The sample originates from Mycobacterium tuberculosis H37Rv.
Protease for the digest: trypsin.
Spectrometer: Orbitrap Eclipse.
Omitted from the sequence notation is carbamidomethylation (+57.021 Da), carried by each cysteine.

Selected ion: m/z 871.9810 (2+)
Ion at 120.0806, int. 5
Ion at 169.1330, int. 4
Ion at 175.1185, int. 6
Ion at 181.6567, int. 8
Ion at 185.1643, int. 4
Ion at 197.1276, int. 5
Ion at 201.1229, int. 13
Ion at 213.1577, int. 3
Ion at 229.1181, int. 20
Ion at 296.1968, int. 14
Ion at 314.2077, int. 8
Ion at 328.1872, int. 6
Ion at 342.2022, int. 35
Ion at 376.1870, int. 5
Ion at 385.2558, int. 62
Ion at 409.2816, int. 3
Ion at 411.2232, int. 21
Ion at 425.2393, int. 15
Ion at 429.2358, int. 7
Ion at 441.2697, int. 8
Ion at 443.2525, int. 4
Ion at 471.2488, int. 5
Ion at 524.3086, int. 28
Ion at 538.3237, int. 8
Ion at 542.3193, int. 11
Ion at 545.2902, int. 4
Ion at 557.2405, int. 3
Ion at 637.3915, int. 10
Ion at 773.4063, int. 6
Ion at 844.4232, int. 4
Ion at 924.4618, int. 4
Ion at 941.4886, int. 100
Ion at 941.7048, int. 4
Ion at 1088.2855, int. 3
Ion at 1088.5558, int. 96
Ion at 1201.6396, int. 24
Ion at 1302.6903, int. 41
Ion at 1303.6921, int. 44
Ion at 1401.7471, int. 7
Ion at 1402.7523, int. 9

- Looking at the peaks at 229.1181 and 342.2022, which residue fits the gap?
  The spacing comes out at 113.0841. That corresponds to leucine or isoleucine (L/I), residue mass 113.0841.

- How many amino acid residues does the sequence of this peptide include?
  15 residues in total.

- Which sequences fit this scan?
  IDIVTIFPACLDPLR
ID confidence: 0.99

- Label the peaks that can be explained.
  120.0806: immonium F
175.1185: y1
185.1643: int IV-CO
201.1229: a2
213.1577: int IV
229.1181: b2
314.2077: a3
328.1872: int DIV
342.2022: b3
385.2558: y3
429.2358: int DIVT
441.2697: b4
471.2488: y8^2
524.3086: b5-H2O
542.3193: b5
557.2405: int PACLD
637.3915: b6-H2O
773.4063: y6
844.4232: y7
924.4618: y8-NH3
941.4886: y8
1088.5558: y9
1201.6396: y10
1302.6903: y11
1303.6921: y11+i
1401.7471: y12
1402.7523: y12+i